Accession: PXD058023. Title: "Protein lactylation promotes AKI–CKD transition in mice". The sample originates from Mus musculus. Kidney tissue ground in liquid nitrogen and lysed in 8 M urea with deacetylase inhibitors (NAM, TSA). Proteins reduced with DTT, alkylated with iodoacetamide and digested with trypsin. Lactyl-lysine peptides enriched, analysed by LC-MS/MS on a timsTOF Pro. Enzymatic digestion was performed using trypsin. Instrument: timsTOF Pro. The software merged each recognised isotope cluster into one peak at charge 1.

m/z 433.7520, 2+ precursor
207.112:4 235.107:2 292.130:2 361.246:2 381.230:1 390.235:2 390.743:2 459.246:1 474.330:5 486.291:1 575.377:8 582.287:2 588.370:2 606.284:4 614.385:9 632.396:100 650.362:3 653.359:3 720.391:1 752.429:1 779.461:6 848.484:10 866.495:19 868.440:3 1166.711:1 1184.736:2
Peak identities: y2 +K(+86.04)K (361.246); y3 +L (474.330); y4 +T (575.377); y5 +G (632.396); y6 +F (779.461); y6^2+ (390.235); b2 +SF (235.107); b3 +G (292.130); b6 +TLK(+86.04) (720.391); y5-H2O (614.385); y6-H2O^2+ (381.230); a2 (207.112); prec (866.495); int. GTLK(+86.04) (486.291)
Proposed peptide: SFGTLK(+86.04)K, probable, 90%
Mass error: -1.7 ppm | Matched intensity: 82% | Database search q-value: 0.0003 | Protein: Glutamate carboxypeptidase 2 (Folh1, O35409) | Position in protein: 403-409 | Stretches of unproven order: none